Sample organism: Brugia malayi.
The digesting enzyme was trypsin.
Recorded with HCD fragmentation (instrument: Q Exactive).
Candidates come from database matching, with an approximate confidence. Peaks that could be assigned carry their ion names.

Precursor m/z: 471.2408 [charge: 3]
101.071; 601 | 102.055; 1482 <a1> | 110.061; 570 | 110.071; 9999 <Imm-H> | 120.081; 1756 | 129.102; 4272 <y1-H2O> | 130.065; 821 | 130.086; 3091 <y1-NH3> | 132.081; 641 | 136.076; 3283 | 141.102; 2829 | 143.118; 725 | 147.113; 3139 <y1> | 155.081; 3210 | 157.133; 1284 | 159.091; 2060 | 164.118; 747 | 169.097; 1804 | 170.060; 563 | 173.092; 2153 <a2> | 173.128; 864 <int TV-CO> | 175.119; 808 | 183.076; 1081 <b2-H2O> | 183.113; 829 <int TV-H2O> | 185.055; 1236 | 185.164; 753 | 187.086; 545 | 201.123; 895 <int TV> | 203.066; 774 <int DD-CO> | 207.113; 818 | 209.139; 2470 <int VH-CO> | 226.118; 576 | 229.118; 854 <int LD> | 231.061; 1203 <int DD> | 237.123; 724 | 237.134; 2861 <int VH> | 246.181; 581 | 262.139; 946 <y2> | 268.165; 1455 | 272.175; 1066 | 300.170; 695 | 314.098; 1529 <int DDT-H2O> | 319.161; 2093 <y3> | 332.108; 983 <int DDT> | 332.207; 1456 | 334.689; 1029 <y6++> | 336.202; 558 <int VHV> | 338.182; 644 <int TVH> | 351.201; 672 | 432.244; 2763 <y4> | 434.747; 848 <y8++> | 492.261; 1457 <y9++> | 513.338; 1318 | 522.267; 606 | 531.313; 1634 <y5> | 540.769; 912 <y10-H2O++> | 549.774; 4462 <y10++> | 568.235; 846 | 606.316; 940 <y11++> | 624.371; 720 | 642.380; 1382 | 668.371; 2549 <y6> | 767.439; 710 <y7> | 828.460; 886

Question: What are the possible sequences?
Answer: EALDDTVHVLGDK
Match probability: 99%

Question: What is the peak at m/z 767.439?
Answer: Ion y7 is the peak at m/z 767.439: the last 7 residues (VHVLGDK), charge 1+.

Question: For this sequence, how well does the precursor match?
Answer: That is an error of +1.1 ppm, since the calculated m/z is 471.2403.